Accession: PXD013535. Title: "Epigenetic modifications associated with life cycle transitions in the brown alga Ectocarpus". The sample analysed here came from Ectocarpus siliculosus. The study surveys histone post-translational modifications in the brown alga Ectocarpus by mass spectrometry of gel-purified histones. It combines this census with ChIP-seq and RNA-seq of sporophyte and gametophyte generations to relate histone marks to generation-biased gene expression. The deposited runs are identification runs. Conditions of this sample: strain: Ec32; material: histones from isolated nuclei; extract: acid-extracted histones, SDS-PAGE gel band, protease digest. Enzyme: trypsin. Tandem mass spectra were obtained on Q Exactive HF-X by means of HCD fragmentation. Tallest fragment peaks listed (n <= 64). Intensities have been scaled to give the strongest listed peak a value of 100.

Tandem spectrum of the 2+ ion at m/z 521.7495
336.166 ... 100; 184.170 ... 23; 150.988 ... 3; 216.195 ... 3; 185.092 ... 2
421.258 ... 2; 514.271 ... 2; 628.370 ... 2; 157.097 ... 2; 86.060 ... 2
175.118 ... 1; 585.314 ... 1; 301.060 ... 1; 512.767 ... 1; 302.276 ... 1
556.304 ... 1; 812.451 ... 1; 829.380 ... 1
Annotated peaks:
* 514.271 = y5+
* 175.118 = y1+
* 585.314 = y6+
* 829.380 = y8+
Call: GGVDEAGPANR
Reliability: 0.90
Molecular formula: C41H67N15O17
Theoretical neutral mass: 1041.4839 Da
Error: +0.5 ppm
Matched intensity: 4%
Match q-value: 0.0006
From protein: Weakly similar Glutamic acid-rich protein (Esi_0008_0223, D7G759)
Neutral mass: 1041.484 Da